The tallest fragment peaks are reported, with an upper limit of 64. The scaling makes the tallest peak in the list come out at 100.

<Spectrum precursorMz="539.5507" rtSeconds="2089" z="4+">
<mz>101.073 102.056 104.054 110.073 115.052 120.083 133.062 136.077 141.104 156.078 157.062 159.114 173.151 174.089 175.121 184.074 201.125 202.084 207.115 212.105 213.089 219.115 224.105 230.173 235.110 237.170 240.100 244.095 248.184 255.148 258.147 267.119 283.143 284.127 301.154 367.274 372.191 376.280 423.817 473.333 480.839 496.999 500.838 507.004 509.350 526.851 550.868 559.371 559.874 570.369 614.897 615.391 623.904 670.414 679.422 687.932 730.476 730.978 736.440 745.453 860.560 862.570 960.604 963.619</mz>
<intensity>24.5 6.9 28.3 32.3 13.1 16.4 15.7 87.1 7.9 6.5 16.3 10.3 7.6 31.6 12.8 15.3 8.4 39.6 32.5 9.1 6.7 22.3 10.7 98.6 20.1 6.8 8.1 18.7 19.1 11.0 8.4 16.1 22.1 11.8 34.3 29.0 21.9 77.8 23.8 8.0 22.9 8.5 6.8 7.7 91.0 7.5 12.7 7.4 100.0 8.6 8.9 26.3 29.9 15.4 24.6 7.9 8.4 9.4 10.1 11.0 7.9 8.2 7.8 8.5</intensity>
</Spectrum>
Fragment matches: 559.874: y6^2; 230.173: whole tag; 509.350: y5^2; 136.077: imm(Y); 376.280: y1; 202.084: b2; 301.154: b3; 207.115: int(AY-28); 174.089: a2; 623.904: y7^2; 367.274: y2^2; 104.054: imm(M); 615.391: y7-17^2; 679.422: y8-17^2; 101.073: imm(Q); 423.817: y3^2; 480.839: y4^2; 283.143: b3-18; 372.191: b4; 235.110: int(AY); 244.095: int(DQ); 184.074: b2-18; 550.868: y6-18^2; 284.127: b3-17; 745.453: y9^2; 736.440: y9-18^2; 614.897: y7-18^2; 258.147: int(SVA); 687.932: y8^2; 500.838: y5-17^2
ID: NSVAYMDQQTGNLK[TMT6plex]K[TMT6plex]
Match probability: 0.99
Elemental formula: C87[13C]8H157N23[15N]2O29S | Calculated monoisotopic mass: 2154.1509 Da | Precursor mass error: +10.6 ppm | Cleavages seen: 12 of 14 | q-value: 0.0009 | From protein: Collagen alpha-1(I) chain (Col1a1, P11087) | Residues: 1361-1375 | Precursor neutral mass: 2154.174 Da | Order not shown by the fragments: N1-S2, Y5-M6

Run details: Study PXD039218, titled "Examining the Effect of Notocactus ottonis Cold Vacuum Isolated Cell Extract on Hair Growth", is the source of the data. Recorded for this sample: organism: Mus musculus; material: skin; treatment: vehicle (propylene glycol, ethanol, water); time: 1 week; fraction: 4. Digestion was done with trypsin. These are HCD spectra acquired on Q Exactive.